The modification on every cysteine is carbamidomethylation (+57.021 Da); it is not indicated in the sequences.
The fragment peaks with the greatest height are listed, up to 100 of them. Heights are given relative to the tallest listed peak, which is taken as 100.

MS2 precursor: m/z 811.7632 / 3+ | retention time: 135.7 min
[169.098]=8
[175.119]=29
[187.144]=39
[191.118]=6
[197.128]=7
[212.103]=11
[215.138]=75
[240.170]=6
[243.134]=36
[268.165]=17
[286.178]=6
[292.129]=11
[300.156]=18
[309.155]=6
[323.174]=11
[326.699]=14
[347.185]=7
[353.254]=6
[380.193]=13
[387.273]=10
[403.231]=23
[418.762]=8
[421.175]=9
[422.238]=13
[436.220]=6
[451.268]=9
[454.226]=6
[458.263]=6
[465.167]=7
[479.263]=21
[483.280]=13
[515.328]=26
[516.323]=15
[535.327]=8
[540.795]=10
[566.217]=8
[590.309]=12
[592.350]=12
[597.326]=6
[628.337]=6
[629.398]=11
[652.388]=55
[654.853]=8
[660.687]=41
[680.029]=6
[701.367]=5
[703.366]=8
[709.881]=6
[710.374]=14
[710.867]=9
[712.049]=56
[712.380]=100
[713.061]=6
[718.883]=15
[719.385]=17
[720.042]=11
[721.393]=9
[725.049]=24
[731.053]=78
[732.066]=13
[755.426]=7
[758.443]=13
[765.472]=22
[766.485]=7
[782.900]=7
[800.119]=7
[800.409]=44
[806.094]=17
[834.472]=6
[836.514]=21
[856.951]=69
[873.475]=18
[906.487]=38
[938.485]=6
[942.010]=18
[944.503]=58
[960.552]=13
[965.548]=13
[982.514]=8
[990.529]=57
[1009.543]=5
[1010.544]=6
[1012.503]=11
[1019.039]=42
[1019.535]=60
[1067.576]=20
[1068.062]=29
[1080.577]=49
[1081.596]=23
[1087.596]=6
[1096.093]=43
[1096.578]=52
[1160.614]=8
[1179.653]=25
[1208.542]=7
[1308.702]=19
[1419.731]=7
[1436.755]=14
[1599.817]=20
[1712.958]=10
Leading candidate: LEGPGPAVLYQEVDEAIHQLVR
How sure: 0.99
Other possibilities: none
Mods: none
Molecular formula: C109H173N29O34
Calculated mass: 2432.2700 Da
Error: -0.9 ppm
Matched intensity: 68%
Cleavages seen: 20 of 21
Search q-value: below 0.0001
Observed mass: 2432.268 Da
Stretches of unproven order: L20-V21
Ions assigned:
* 712.380 = y19^3 13C
* 731.053 = y20^3
* 215.138 = a2
* 856.951 = y14^2
* 1019.535 = y18^2 13C
* 990.529 = y17^2
* 712.049 = y19^3
* 652.388 = y5
* 1080.577 = y9
* 800.409 = y13^2
* 1096.093 = y20^2
* 1019.039 = y18^2
* 906.487 = y15^2
* 243.134 = b2
* 175.119 = y1
* 515.328 = y4
* 1179.653 = y10
* 765.472 = y6
* 836.514 = y7
* 1067.576 = y19^2
* 1599.817 = y13
* 1308.702 = y11
* 942.010 = y16^2
* 300.156 = b3
* 719.385 = y12^2 13C
* 268.165 = internal-PAV
* 806.094 = precursor-17^3
* 718.883 = y12^2
* 710.374 = y12-17^2
* 326.699 = y5^2
* 1436.755 = y12
* 483.280 = y8^2
* 965.548 = y8
* 422.238 = internal-PGPAV
* 323.174 = internal-PGPA
* 292.129 = internal-YQ
* 212.103 = internal-GPG
* 387.273 = y3
* 540.795 = y9^2
* 421.175 = internal-YQE
* 721.393 = b8
* 654.853 = y11^2
* 169.098 = internal-PA
* 535.327 = internal-PGPAVL
* 418.762 = y7^2
* 1160.614 = y21^2
* 703.366 = b8-18
* 1419.731 = y12-17
* 1010.544 = y18-17^2
* 709.881 = y12-18^2
* 834.472 = b9
* 436.220 = b5-18
* 309.155 = internal-GPGP
* 454.226 = b5

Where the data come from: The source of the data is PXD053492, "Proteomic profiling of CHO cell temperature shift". The sample analysed here came from Cricetulus griseus. Recorded for this sample: strain: CHO-K1 (monoclonal antibody producing); material: cells; medium: SFM-II; treatment: temperature shift to 31 °C. For digestion, trypsin was used. The measurements used Orbitrap Eclipse as the mass spectrometer and HCD for fragmentation.